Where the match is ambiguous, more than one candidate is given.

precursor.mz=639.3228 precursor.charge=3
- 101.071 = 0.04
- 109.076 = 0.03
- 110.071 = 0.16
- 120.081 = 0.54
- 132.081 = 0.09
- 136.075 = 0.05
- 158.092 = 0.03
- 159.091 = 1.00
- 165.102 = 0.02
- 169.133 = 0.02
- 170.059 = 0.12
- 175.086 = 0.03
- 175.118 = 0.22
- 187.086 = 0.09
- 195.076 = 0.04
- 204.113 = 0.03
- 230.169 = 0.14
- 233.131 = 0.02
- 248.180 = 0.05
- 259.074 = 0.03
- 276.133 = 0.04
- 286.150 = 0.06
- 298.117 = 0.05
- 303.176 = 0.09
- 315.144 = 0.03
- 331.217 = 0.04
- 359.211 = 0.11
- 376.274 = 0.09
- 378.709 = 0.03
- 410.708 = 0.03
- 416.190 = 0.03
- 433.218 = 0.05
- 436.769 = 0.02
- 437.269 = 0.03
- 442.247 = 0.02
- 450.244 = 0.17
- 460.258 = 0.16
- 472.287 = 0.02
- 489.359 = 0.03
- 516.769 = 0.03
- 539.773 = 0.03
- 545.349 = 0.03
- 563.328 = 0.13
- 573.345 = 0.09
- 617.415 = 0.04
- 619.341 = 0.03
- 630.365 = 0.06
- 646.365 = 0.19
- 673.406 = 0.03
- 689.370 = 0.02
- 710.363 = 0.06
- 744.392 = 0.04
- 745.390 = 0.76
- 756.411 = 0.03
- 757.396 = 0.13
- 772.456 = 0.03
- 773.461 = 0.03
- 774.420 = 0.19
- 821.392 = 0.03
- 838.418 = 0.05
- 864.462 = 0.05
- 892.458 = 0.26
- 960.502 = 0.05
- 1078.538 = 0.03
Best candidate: [TMT6plex]-ETIGDFWQM[Oxidation]IFQR
How sure: 99%
Alternative assignments: none in contention
Theoretical neutral mass: 1914.9501 Da
Explained intensity: 75%
Backbone bonds with an ion: 12 of 12
Order taken from the database: none
Annotation: W immonium (159.09); b5 (745.39); F immonium (120.08); b6 (892.46); y1 (175.12); y5-CH4SO (646.37); y6-CH4SO (774.42); y3 (450.24); b2 (460.26); tag ion (230.17); y4 (563.33); b1 (359.21); y2 (303.18); b3 (573.35); y2-NH3 (286.15); y5 (710.36); b4 (630.37); y6 (838.42); a6 (864.46); y3-NH3 (433.22); y7-CH4SO (960.50); a1 (331.22); Q immonium (101.07); FQ internal (276.13); y6-NH3 (821.39); y1-NH3 (158.09); a3 (545.35); WQ internal (315.14); b7 (1078.54); b2-H2O (442.25)

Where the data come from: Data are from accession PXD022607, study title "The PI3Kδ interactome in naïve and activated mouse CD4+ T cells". The sample was taken from Mus musculus. Sample conditions: material: CD4+ T cell blasts; extract: streptavidin affinity purification; mixed: p110δ-AviTag vs control pull-down, unstimulated vs TCR-stimulated. The sample was digested using trypsin. MS instrument: Q Exactive Plus | fragmentation: HCD.